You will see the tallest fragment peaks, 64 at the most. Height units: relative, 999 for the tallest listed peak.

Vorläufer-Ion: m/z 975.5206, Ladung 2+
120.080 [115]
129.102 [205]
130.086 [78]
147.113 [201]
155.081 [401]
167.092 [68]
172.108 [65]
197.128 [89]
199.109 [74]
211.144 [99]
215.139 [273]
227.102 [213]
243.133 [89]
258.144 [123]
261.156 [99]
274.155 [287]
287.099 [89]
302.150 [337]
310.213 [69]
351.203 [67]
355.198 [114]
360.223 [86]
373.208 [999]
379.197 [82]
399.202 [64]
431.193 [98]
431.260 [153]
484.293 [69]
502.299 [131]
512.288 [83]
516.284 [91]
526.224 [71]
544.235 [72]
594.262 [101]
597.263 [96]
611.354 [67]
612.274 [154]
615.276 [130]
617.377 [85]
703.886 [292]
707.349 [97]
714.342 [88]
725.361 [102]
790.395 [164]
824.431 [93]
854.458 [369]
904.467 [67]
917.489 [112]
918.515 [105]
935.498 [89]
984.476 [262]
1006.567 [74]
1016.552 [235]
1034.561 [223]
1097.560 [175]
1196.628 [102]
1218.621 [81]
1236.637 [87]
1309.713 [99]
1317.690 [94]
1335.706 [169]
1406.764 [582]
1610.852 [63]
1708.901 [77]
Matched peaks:
ion	m/z
imm(F)	120.080
y(1)-H2O	129.102
y(1)-NH3	130.086
y(1)	147.113
internal-PG	155.081
internal-VP	197.128
internal-PE-CO	199.109
internal-LP	211.144
a(2)	215.139
internal-PE	227.102
b(2)	243.133
y(2)-H2O	258.144
internal-PGF	302.150
internal-PIV	310.213
y(3)-H2O	355.198
y(3)	373.208
b(4)-H2O	379.197
internal-PGFP	399.202
internal-PGFPI	512.288
internal-PGFPIV	611.354
internal-PIVLH[+57.0215]	617.377
y(13) 2+	703.886
y(8)	790.395
y(16) 2+	854.458
y(9)	984.476
y(10)	1097.560
y(11)	1196.628
y(12)	1309.713
y(13)	1406.764
y(15)	1610.852
Top hit: ELPGFPIVLH[+57.0215]GSSSVPEK (75%)
Observed mass: 1949.027 Da

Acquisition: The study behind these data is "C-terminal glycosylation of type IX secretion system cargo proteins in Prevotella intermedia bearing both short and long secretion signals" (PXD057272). Material from Prevotella intermedia ATCC 25611 = DSM 20706 was analysed. The sample: strain: ATCC 25611; medium: brain-heart infusion and tryptic soy broth with hemin, vitamin K and cysteine; time: 24 h growth. Cleaved with trypsin. Mass spectrometer used: Orbitrap Fusion Lumos.